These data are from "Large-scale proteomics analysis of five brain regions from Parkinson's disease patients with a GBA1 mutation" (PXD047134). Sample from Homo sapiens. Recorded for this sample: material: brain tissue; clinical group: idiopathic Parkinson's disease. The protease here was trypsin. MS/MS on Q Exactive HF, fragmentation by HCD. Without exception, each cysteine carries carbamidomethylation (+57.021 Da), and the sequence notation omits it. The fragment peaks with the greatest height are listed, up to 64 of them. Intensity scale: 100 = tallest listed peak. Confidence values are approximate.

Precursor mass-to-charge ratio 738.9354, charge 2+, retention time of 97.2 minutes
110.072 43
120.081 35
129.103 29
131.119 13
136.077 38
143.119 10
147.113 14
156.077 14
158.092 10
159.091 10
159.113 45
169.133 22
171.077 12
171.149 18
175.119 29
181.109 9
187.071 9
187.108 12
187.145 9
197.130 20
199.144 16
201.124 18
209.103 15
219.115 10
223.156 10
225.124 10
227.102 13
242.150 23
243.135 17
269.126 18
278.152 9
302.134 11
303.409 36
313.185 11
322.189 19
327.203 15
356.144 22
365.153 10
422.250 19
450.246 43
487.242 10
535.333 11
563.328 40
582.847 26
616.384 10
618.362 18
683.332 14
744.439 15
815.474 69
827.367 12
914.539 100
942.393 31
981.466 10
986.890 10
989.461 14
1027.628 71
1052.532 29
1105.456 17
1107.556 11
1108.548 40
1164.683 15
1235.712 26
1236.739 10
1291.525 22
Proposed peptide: LQAHLVAQTNLLR [0.99]
Modifications: none
Share of listed intensity explained: 46%
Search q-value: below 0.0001
Order not fixed by the main ion series: L1-Q2, T9-L12
Labelled peaks: {"y8": 914.539, "y9": 1027.628, "y7": 815.474, "b4": 450.246, "imm(H)": 110.072, "b5": 563.328, "y1": 175.119, "y11": 1235.712, "y10(2+)": 582.847, "b2": 242.150, "b8-18(2+)": 422.250, "int(AHL)": 322.189, "y11(2+)": 618.362, "int(AH)": 209.103, "y6": 744.439, "y10": 1164.683, "a5": 535.333, "b3": 313.185, "y1-17": 158.092, "b2-17": 225.124, "y5": 616.384, "int(AH-28)": 181.109}